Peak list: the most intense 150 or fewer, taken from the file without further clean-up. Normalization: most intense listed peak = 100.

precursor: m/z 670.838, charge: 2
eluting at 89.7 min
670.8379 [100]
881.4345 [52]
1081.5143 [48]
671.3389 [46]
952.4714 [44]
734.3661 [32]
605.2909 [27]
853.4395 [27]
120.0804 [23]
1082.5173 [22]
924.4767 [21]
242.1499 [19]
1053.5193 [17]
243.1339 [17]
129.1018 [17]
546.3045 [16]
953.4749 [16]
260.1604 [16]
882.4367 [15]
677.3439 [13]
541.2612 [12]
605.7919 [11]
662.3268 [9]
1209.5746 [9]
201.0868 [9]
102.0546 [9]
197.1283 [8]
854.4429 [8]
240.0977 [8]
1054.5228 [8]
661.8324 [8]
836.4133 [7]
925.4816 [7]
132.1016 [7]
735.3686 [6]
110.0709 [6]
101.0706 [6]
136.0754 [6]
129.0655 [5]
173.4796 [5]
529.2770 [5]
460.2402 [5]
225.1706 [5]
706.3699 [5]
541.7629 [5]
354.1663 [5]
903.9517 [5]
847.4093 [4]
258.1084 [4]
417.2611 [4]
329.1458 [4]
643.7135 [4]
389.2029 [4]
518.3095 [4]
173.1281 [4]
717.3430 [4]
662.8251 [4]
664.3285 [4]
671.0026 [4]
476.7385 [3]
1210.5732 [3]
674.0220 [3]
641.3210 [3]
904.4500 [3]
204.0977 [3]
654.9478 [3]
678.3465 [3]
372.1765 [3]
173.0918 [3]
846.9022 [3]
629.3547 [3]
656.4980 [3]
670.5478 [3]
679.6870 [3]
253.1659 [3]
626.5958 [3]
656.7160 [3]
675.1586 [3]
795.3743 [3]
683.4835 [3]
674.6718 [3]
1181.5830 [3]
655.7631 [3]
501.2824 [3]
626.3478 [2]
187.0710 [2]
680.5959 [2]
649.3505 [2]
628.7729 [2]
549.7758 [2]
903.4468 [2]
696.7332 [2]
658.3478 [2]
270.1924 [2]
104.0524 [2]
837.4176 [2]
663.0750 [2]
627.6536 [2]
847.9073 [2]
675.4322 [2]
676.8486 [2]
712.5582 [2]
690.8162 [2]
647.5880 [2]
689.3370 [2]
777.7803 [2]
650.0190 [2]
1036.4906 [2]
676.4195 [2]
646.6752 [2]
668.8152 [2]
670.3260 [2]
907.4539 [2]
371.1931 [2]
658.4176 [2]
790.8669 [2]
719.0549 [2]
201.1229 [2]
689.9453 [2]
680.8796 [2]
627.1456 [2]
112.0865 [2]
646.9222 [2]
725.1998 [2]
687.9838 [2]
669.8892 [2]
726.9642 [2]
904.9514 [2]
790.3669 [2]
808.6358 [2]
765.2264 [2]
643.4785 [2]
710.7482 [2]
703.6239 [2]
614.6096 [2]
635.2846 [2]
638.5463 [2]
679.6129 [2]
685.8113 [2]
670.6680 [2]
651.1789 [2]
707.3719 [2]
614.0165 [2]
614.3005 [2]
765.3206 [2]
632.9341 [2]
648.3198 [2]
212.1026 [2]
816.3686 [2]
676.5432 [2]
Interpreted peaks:
- y1 +L, 132.1016
- y2 +Q, 260.1604
- y3 +E, 389.2029
- y4 +A, 460.2402
- y6 +GF, 664.3285
- y7 +M, 795.3743
- b2 +RL, 270.1924
- b3 +F, 417.2611
- b4 +E, 546.3045
- b5 +M, 677.3439
- b6 +G, 734.3661
- b7 +F, 881.4345
- b8 +A, 952.4714
- b8++, 476.7385
- b9 +E, 1081.5143
- b9++, 541.2612
- b10 +Q, 1209.5746
- b10++, 605.2909
- y2-H2O, 242.1499
- y2-NH3, 243.1339
- y3-H2O, 371.1931
- y3-NH3, 372.1765
- b2-NH3, 253.1659
- b4-NH3, 529.2770
- b6-NH3, 717.3430
- a4, 518.3095
- a5, 649.3505
- a6, 706.3699
- a7, 853.4395
- a8, 924.4767
- a9, 1053.5193
- a10, 1181.5830
- precursor-H2O++, 661.8324
- precursor-NH3++, 662.3268
- precursor++, 670.8379
- int(AE-CO), 173.0918
- int(AE), 201.0868
- int(EQ-H2O), 240.0977
- int(EQ), 258.1084
- int(AEQ), 329.1458
- immonium Q, 101.0706
- immonium E, 102.0546
- immonium M, 104.0524
- immonium R-NH3, 112.0865
- immonium F, 120.0804
- b9++ isotope, 541.7629
- b10++ isotope, 605.7919
- precursor-NH3++ isotope, 662.8251
- precursor++ isotope, 671.3389
- b5 isotope, 678.3465
- a6 isotope, 707.3719
- b6 isotope, 735.3686
- a7 isotope, 854.4429
- b7 isotope, 882.4367
- a8 isotope, 925.4816
- b8 isotope, 953.4749
- a9 isotope, 1054.5228
- b9 isotope, 1082.5173
- b10 isotope, 1210.5732
Assignment: RLFEMGFAEQL
Confidence: confident, 99%
Modifications: none
Formula: C61H93N15O17S
Theoretical neutral mass: 1339.6595 Da
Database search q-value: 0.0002
Species: Homo sapiens
Observed mass: 1339.661 Da
Stretches of unproven order: R1-L2

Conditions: Origin (species): Homo sapiens. Sample conditions: run type: fraction series; strain: SK-N-MC expressing HLA-A*02:01; material: cells; health: Ewing sarcoma; treatment: interferon gamma; dose: 100 IU/mL; time: 24 h; extract: HLA class I peptides (bb7.2 immunoprecipitation); fraction: 3. These are peptides measured without any protease digest. Instrument: Orbitrap Fusion, HCD.